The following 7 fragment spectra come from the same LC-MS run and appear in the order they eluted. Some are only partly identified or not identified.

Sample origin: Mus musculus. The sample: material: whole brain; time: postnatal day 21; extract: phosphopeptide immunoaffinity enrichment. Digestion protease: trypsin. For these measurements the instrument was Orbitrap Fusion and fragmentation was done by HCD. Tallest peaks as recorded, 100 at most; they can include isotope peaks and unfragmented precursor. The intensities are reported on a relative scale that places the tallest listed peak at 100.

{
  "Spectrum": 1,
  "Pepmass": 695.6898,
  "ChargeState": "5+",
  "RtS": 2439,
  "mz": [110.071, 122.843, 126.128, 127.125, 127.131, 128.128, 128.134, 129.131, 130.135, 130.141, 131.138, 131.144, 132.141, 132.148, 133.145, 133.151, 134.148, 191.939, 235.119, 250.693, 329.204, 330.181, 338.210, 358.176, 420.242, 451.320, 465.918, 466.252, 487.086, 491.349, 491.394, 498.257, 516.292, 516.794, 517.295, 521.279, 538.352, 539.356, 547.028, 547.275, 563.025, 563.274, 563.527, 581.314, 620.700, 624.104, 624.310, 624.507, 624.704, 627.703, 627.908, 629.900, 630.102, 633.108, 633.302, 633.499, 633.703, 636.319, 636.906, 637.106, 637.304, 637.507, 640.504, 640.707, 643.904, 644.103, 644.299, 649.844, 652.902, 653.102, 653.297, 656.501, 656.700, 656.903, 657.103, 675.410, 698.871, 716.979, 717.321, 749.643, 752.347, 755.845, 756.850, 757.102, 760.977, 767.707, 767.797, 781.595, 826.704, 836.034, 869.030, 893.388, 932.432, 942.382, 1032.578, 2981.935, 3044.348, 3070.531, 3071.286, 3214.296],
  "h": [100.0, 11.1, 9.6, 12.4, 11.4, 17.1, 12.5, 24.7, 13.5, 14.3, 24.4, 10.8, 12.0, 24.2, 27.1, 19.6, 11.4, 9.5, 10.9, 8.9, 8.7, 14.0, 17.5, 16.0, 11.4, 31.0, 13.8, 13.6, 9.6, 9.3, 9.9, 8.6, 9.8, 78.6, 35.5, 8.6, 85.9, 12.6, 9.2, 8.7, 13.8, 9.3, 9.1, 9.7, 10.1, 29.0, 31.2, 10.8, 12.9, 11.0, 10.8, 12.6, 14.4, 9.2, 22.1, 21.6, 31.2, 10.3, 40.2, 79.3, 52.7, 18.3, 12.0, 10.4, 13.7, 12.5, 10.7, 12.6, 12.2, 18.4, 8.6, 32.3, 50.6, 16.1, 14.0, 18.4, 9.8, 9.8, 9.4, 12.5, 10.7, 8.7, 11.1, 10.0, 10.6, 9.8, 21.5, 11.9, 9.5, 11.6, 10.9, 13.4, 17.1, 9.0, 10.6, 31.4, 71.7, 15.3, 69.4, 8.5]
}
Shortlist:
1. (+304.21)-DTDS(+79.97)TGS(+79.97)PDRDGM(+15.99)PS(+79.97)PHEPPYHSK(+304.21), probability 0.65
2. (+304.21)-DTDST(+79.97)GS(+79.97)PDRDGM(+15.99)PS(+79.97)PHEPPYHSK(+304.21), probability 0.20
3. (+304.21)-DTDS(+79.97)T(+79.97)GSPDRDGM(+15.99)PS(+79.97)PHEPPYHSK(+304.21), probability 0.10
The peaks do not settle the modification site.
Taxon: Mus musculus
Fragment assignments, taking the likeliest candidate:
110.071,imm(H)
538.352,y2
516.794,y6++
517.295,y6++ 13C
451.320,y1
133.145,reporter ion
129.131,reporter ion
131.138,reporter ion
132.148,reporter ion
133.151,reporter ion
675.410,y3
338.210,y3++
932.432,y13++
128.128,reporter ion
358.176,int(PPY)
130.141,reporter ion
465.918,y9+++
466.252,y9+++ 13C
130.135,reporter ion
539.356,y2 13C
649.844,y8++
128.134,reporter ion
127.125,reporter ion
132.141,reporter ion
127.131,reporter ion
134.148,reporter ion
420.242,b1
131.144,reporter ion
1032.578,y6
636.319,b3
581.314,y7++
126.128,reporter ion
329.204,y3-H2O++

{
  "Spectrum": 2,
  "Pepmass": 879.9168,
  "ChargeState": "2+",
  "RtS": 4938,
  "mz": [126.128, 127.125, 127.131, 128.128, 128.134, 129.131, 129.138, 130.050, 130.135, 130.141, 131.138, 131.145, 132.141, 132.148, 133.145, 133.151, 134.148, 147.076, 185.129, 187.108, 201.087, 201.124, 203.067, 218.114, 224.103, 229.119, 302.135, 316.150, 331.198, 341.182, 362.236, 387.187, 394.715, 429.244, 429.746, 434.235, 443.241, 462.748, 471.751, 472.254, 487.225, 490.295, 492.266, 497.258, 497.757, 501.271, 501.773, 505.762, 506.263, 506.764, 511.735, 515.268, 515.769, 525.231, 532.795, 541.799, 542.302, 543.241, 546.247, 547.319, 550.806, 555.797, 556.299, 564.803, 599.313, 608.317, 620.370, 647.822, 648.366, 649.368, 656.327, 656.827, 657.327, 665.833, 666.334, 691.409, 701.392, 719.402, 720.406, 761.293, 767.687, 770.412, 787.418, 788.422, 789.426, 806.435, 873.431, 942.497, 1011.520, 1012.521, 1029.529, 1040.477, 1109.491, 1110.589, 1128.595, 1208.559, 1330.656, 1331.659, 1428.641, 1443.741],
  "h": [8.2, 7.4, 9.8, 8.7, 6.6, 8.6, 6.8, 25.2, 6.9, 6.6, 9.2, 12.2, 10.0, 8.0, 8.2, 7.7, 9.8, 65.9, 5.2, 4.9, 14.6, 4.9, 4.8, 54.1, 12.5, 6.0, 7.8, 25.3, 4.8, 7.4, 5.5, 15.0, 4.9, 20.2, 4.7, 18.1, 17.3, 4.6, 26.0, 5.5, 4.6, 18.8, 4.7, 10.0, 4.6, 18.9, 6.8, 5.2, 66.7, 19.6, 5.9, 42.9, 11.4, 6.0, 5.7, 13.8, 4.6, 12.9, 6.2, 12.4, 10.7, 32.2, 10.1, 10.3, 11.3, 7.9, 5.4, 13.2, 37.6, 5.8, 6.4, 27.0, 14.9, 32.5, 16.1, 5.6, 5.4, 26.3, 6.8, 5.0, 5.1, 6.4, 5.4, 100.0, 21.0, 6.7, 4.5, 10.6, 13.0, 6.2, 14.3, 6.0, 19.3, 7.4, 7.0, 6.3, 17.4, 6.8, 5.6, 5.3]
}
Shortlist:
1. (+304.21)-GQGTAS(+79.97)PGSVSDLAQ, probability 0.99
Formula: C63[13C]7H117N18[15N]2O30P | Error: +1.9 ppm | Taxon: Mus musculus
Fragment assignments:
788.422,b6-H3PO4
147.076,y1
218.114,y2
648.366,b4
719.402,b5
316.150,int(SDL)
789.426,b6-H3PO4 13C
1109.491,b9-H2O
490.295,b2
1330.656,b12-H3PO4
387.187,int(SDLA)
201.087,y2-NH3
1029.529,b9-H3PO4
543.241,int(PGSVSD)
547.319,b3
131.145,reporter ion
942.497,b8-H3PO4
132.141,reporter ion
127.131,reporter ion
134.148,reporter ion
131.138,reporter ion
128.128,reporter ion
129.131,reporter ion
126.128,reporter ion
133.145,reporter ion
132.148,reporter ion
302.135,int(VSD)
133.151,reporter ion
127.125,reporter ion
341.182,int(PGSV)
1128.595,b10-H3PO4
130.135,reporter ion
720.406,b5 13C
1331.659,b12-H3PO4 13C
129.138,reporter ion
130.141,reporter ion
128.134,reporter ion
1208.559,b10-H2O
1040.477,b8
649.368,b4 13C
1428.641,b12
691.409,a5
362.236,b1
620.370,a4
701.392,b5-H2O
1443.741,b13-H3PO4
331.198,y3
873.431,y9

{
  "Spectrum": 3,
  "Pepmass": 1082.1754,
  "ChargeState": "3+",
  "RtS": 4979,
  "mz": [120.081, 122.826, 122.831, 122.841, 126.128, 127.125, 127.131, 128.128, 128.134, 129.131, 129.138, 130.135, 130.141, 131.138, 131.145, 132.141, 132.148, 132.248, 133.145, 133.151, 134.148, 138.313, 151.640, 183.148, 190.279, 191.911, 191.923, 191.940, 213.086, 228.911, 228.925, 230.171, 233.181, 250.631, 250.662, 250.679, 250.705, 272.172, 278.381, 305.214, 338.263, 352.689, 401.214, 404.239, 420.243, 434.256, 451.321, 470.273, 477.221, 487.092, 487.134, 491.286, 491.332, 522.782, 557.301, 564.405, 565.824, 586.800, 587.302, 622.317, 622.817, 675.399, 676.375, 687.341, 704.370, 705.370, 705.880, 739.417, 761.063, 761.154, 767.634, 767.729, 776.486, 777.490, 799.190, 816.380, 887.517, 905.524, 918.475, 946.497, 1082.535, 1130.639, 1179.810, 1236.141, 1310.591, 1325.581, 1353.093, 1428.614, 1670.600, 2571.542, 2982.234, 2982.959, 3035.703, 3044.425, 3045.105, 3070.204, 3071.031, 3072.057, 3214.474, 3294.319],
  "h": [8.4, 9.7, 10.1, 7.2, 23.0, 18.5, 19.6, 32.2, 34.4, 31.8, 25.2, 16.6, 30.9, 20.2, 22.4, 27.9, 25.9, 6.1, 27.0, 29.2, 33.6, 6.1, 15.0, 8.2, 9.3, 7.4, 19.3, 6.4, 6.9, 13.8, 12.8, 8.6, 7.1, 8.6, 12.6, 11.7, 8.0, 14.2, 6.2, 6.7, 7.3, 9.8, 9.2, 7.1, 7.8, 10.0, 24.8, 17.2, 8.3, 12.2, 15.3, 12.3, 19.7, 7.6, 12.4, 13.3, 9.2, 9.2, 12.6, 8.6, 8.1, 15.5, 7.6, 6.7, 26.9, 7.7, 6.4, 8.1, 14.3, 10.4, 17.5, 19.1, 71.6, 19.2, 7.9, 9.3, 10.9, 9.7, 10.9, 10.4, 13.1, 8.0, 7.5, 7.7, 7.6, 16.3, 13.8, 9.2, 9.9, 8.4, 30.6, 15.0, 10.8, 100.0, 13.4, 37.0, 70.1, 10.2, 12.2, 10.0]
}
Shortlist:
1. (+304.21)-ELQDGAES(+79.97)NGGGGGGGAGSGGGPGAEPDLK(+304.21) isolated at M+1, probability 0.45
2. (+304.21)-ELQDGAES(+79.97)N(+0.98)GGGGGGGAGSGGGPGAEPDLK(+304.21), probability 0.35
3. (+304.21)-ELQDGAESNGGGGGGGAGS(+79.97)GGGPGAEPDLK(+304.21) isolated at M+1, probability 0.05
Taxon: Mus musculus
Fragment assignments, taking the likeliest candidate:
776.486,y4
128.134,reporter ion
134.148,reporter ion
128.128,reporter ion
129.131,reporter ion
130.141,reporter ion
133.151,reporter ion
132.141,reporter ion
133.145,reporter ion
132.148,reporter ion
129.138,reporter ion
451.321,y1
126.128,reporter ion
131.145,reporter ion
131.138,reporter ion
127.131,reporter ion
777.490,y4 13C
127.125,reporter ion
130.135,reporter ion
675.399,b3
564.405,y2
887.517,y5-H2O
918.475,b6
434.256,b1
905.524,y5
565.824,y8++
1130.639,y8
305.214,cleaved tag

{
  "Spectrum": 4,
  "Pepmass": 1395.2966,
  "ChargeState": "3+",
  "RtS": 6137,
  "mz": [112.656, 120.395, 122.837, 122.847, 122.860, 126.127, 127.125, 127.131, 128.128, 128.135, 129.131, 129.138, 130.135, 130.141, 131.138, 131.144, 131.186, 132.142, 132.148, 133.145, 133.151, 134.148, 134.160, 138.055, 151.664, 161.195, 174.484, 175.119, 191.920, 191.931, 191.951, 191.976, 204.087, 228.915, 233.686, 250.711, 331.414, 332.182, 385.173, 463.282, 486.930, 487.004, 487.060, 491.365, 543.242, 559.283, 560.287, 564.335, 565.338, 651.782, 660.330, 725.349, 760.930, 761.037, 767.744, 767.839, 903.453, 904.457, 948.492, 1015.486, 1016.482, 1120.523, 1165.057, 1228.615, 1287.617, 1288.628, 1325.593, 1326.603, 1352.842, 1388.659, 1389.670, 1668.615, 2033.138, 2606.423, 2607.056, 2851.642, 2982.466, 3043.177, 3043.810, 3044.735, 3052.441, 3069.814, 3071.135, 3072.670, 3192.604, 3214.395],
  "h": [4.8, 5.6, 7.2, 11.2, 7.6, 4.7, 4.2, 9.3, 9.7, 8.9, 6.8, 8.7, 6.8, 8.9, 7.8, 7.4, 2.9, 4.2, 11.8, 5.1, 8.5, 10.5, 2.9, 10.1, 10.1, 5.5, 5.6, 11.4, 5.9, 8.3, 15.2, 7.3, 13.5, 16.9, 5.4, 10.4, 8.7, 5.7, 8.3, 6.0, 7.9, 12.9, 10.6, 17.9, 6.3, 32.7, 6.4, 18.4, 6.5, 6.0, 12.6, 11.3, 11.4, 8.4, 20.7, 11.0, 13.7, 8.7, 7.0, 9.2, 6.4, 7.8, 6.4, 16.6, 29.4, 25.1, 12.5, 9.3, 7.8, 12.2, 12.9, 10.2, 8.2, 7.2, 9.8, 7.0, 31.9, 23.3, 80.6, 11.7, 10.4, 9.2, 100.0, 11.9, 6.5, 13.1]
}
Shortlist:
1. (+304.21)-SATPATDGSAT(+79.97)PATDGSVT(+79.97)PATDGSITPATDGSVTPATDR isolated at M+2, probability 0.20
2. (+304.21)-SATPATDGS(+79.97)AT(+79.97)PATDGSVTPATDGSITPATDGSVTPATDR isolated at M+2, probability 0.15
3. (+304.21)-SATPATDGSAT(+79.97)PATDGS(+79.97)VTPATDGSITPATDGSVTPATDR isolated at M+2, probability 0.10
4. (+304.21)-SATPATDGS(+79.97)ATPATDGSVT(+79.97)PATDGSITPATDGSVTPATDR isolated at M+2, probability 0.10
The peaks do not settle the modification site.
Fragment assignments, taking the likeliest candidate:
559.283,y5
1287.617,y13
1288.628,y13 13C
564.335,b3
903.453,y9
1389.670,y14 13C
660.330,y6
1388.659,y14
132.148,reporter ion
175.119,y1
134.148,reporter ion
128.128,reporter ion
127.131,reporter ion
1015.486,y21++
128.135,reporter ion
130.141,reporter ion
904.457,y9 13C
129.138,reporter ion
133.151,reporter ion
131.138,reporter ion
131.144,reporter ion
948.492,b7
130.135,reporter ion
129.131,reporter ion
565.338,b3 13C
560.287,y5 13C
463.282,b2
133.145,reporter ion
126.127,reporter ion
132.142,reporter ion
127.125,reporter ion
134.160,reporter ion

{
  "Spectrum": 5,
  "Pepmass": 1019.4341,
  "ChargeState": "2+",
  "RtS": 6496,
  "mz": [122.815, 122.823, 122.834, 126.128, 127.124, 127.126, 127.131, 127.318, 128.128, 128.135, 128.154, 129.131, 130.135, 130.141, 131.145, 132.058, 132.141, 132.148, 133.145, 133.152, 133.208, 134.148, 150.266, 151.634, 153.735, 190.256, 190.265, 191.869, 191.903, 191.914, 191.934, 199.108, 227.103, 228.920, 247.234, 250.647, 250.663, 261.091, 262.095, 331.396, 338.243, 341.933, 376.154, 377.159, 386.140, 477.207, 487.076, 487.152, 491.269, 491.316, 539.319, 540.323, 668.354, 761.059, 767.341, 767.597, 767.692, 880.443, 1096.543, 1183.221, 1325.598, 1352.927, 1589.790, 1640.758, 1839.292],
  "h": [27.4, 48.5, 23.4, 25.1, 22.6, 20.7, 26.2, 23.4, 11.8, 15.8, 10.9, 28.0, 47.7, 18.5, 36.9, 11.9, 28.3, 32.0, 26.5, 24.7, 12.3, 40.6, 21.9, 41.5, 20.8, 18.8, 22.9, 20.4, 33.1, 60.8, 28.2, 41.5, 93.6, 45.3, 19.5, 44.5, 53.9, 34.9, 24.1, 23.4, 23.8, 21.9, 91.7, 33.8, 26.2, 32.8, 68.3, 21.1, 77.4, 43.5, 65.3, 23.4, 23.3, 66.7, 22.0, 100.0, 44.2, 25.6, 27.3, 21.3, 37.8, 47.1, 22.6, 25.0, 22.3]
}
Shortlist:
1. (+304.21)-FESPDSQAS(+79.97)AEQPEM isolated at M+1, probability 0.20
2. (+304.21)-FESPDS(+79.97)QASAEQPEM isolated at M+1, probability 0.20
The peaks do not settle the modification site.
Fragment assignments, taking the likeliest candidate:
376.154,y3
130.135,reporter ion
134.148,reporter ion
131.145,reporter ion
261.091,y2-H2O
377.159,y3 13C
132.148,reporter ion
132.141,reporter ion
129.131,reporter ion
133.145,reporter ion
127.131,reporter ion
880.443,b5
126.128,reporter ion
133.152,reporter ion
668.354,b3
127.124,reporter ion
127.126,reporter ion
130.141,reporter ion
128.135,reporter ion
128.128,reporter ion

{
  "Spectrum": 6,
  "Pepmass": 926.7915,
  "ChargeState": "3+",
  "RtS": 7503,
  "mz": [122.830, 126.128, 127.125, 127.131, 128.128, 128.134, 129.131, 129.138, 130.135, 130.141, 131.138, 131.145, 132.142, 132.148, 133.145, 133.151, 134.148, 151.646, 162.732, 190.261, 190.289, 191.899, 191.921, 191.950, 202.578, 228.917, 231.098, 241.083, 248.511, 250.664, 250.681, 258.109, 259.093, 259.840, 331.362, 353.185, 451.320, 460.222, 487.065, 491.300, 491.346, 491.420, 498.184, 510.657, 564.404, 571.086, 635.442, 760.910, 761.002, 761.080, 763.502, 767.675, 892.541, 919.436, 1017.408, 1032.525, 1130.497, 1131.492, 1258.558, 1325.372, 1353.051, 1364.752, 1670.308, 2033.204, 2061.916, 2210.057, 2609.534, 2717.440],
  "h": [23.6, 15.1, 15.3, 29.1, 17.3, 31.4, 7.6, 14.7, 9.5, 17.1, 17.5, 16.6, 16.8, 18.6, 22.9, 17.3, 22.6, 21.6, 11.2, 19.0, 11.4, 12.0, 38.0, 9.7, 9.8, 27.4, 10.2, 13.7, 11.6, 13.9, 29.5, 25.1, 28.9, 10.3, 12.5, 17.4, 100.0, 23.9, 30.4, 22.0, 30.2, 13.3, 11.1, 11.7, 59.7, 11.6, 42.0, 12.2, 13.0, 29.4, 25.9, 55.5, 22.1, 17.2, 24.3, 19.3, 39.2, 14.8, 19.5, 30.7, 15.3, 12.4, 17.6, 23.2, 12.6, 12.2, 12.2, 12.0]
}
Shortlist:
1. (+304.21)-VSS(+79.97)EDDLQEEEQLEQAIK(+304.21), probability 0.50
2. (+304.21)-VS(+79.97)SEDDLQEEEQLEQAIK(+304.21), probability 0.40
The peaks do not settle the modification site.
Taxon: Mus musculus
Fragment assignments, taking the likeliest candidate:
451.320,y1
564.404,y2
635.442,y3
1130.497,b7
128.134,reporter ion
127.131,reporter ion
763.502,y4
1017.408,b6
133.145,reporter ion
134.148,reporter ion
892.541,y5
1258.558,b8
1032.525,b7-H3PO4
132.148,reporter ion
131.138,reporter ion
128.128,reporter ion
133.151,reporter ion
919.436,b6-H3PO4
130.141,reporter ion
132.142,reporter ion
131.145,reporter ion
127.125,reporter ion
126.128,reporter ion
1131.492,b7 13C
129.138,reporter ion
760.910,y10++
130.135,reporter ion
129.131,reporter ion

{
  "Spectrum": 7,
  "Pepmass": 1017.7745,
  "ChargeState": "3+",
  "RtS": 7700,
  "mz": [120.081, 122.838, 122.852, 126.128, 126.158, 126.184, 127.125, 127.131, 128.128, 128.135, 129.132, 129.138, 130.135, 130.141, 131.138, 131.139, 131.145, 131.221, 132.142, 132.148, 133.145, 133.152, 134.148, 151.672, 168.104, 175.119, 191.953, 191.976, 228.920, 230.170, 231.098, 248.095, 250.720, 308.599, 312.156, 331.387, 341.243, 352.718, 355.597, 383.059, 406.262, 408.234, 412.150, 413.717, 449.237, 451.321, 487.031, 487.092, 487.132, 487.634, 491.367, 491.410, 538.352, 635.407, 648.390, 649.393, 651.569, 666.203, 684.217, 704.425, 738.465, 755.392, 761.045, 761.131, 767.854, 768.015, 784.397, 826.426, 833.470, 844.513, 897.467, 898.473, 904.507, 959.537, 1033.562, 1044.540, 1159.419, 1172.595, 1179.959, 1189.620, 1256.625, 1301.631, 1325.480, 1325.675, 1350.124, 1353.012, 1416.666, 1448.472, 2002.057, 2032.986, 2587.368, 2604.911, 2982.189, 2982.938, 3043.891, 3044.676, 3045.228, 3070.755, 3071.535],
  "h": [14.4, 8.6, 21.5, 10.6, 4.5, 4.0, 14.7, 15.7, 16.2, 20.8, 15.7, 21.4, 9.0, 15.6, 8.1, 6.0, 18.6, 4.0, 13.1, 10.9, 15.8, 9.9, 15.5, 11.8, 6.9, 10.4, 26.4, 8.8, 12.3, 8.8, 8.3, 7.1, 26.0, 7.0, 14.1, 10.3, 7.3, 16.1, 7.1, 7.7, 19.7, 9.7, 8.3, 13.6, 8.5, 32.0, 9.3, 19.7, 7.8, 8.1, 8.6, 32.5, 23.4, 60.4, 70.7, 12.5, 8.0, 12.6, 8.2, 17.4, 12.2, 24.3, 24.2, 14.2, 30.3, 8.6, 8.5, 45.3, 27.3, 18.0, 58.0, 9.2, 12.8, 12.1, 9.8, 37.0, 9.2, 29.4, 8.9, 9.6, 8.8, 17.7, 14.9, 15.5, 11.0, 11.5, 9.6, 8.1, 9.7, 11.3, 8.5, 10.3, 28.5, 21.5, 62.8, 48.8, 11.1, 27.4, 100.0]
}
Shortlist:
1. (+304.21)-TLEPVDTEEDS(+79.97)DAS(+79.97)DEDSLHLLR isolated at M+1, probability 0.75
2. (+304.21)-TLEPVDT(+79.97)EEDS(+79.97)DASDEDSLHLLR isolated at M+1, probability 0.05
The peaks do not settle the modification site.
Fragment assignments, taking the likeliest candidate:
648.390,b3
538.352,y4
129.138,reporter ion
128.135,reporter ion
406.262,b1
131.145,reporter ion
844.513,b5
128.128,reporter ion
133.145,reporter ion
127.131,reporter ion
129.132,reporter ion
130.141,reporter ion
134.148,reporter ion
127.125,reporter ion
132.142,reporter ion
649.393,b3 13C
738.465,y6
959.537,b6
132.148,reporter ion
126.128,reporter ion
175.119,y1
133.152,reporter ion
1189.620,b8
130.135,reporter ion
131.138,reporter ion
131.139,reporter ion